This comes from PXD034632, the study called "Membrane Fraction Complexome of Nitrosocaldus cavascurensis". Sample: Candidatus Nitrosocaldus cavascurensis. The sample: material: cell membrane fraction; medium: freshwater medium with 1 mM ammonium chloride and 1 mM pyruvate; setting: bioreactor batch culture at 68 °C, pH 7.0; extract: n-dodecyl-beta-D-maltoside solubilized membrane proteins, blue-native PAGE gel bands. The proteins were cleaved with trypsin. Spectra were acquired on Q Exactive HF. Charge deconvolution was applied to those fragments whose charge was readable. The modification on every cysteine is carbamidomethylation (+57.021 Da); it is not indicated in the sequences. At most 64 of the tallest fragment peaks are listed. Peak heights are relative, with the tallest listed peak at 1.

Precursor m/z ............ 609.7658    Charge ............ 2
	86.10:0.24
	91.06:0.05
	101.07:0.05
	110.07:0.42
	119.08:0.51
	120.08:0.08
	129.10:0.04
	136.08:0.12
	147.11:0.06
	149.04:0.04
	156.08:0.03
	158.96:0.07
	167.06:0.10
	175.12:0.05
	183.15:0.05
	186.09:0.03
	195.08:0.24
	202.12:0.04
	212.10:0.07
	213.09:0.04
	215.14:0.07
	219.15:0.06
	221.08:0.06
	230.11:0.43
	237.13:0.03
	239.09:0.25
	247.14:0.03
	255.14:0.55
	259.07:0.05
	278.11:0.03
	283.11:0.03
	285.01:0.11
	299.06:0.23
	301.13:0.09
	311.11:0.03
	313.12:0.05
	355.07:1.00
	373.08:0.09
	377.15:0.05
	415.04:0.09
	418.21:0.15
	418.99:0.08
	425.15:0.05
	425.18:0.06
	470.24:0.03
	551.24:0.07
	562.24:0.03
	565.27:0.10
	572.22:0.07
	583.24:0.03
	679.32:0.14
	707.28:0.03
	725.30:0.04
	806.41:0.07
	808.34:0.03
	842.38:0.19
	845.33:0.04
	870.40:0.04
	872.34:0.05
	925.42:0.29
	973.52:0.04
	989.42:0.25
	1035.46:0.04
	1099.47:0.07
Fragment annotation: y2 at 255.14; y3 at 418.21; y4 at 565.27; y5 at 679.32; y6 at 842.38; y7 at 989.42; b2 at 230.11; b3 at 377.15; y2-H2O at 237.13; y7-CH4SO at 925.42; b2-H2O at 212.10; b2-NH3 at 213.09; a2 at 202.12; internal M[Oxidation]YN at 425.15; internal YNF at 425.18; internal NFYH at 562.24; internal M[Oxidation]YNF at 572.22; Q immonium at 101.07; H immonium at 110.07; F immonium at 120.08; Y immonium at 136.08
Possible identities: {"TQM[Oxidation]YNFYHV": "99%"}
Precursor error: -0.4 ppm
Intensity explained: 42%
Cleavages seen: 6 of 8
From protein: Uncharacterized protein (NCAV_0122, A0A2K5ANV6)
Position in protein: 649-657
Specificity: one end was not made by the enzyme
Order not shown by the fragments: T1-Q2, H8-V9